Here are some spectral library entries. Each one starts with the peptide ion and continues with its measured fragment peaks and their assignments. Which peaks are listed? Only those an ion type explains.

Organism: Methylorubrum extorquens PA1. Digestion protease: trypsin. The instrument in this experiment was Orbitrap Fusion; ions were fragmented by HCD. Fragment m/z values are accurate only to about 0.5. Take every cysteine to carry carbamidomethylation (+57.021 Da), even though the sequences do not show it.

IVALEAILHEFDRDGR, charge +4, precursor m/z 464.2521
157.2 536 y1-18
185.1 999 a2
213.2 141 b2
215.2 105 y2-17
232.1 539 y2
344.7 103 y8(3+)
347.0 108 y3
480.7 252 b9(2+) or y12-18(3+)
486.1 99 y4-17
503.3 130 y4
516.4 390 y8(2+)
548.3 98 y14(3+)
572.8 353 y9(2+)
629.4 298 y10(2+)
665.1 779 y11(2+)
720.6 239 y12-18(2+)
729.4 655 y12(2+)
786.1 228 y13(2+)
821.9 298 y14(2+)
P(correct): 0.99

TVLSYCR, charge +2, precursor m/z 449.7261
136.1 38 Y immonium
173.1 999 a2
175.1 40 y1
201.1 305 b2
318.1 47 y2-17
481.2 27 y3-17
498.2 105 y3
499.2 21 y3 M+1
585.2 243 y4
586.2 113 y4 M+1
680.4 27 y5-18
681.3 32 y5-17
698.4 609 y5
699.3 175 y5 M+1
P(correct): 0.99

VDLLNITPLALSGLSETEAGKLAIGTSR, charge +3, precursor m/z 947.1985
215.0 113 b2
328.2 268 b3
420.2 77 y4
538.5 87 b5-17
555.3 107 b5
604.4 62 y6
640.4 89 a6
668.4 75 b6
839.0 112 y17(2+)
973.6 86 y10
988.0 51 y20(2+)
1027.4 100 y21-18(2+) or y21-17(2+)
1036.4 999 y21(2+)
1086.8 705 y22(2+)
1143.6 281 y23(2+)
1200.5 213 y24(2+)
1203.7 73 y12
P(correct): 0.99

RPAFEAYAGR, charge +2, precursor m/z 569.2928
129.2 122 a1
136.2 89 Y immonium
157.2 99 y1-18
175.2 146 y1
466.3 47 y4
472.2 41 b4
560.7 999 p-18(2+)
672.4 45 b6
813.5 40 y7
906.5 88 b8
981.4 222 y9
P(correct): 0.99